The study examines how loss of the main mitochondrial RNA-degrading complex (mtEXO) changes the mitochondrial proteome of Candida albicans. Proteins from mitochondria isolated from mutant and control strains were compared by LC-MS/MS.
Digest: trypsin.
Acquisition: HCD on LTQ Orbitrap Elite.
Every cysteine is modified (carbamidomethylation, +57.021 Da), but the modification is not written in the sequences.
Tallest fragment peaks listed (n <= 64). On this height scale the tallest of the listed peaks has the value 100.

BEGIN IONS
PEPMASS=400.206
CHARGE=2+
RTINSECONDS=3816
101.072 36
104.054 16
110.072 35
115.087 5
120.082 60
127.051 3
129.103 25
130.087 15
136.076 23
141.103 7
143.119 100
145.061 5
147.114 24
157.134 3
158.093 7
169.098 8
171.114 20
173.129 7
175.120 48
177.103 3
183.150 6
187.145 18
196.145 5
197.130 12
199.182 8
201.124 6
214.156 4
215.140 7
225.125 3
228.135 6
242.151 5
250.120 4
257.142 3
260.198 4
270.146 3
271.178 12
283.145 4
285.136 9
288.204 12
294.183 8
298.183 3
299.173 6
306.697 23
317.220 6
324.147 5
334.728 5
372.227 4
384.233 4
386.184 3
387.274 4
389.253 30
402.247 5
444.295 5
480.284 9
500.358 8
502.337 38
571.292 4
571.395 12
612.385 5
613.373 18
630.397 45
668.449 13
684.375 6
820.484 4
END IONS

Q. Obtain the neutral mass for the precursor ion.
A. First m/z − 1.00728, then × 2: 798.397 Da.

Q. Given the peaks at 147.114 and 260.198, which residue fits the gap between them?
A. Observed difference: 113.084. Matching residue: leucine or isoleucine (L/I). Residue mass: 113.084.

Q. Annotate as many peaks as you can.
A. 147.114 -> y(1) +K; 260.198 -> y(2) +I; 317.220 -> y(3) +G; 480.284 -> y(4) +Y; 684.375 -> y(6) +GF; 129.103 -> y(1)-H2O; 130.087 -> y(1)-NH3; 145.061 -> a(2); 120.082 -> Imm-F; 136.076 -> Imm-Y

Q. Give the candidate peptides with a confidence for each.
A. DGFYGIK (99%)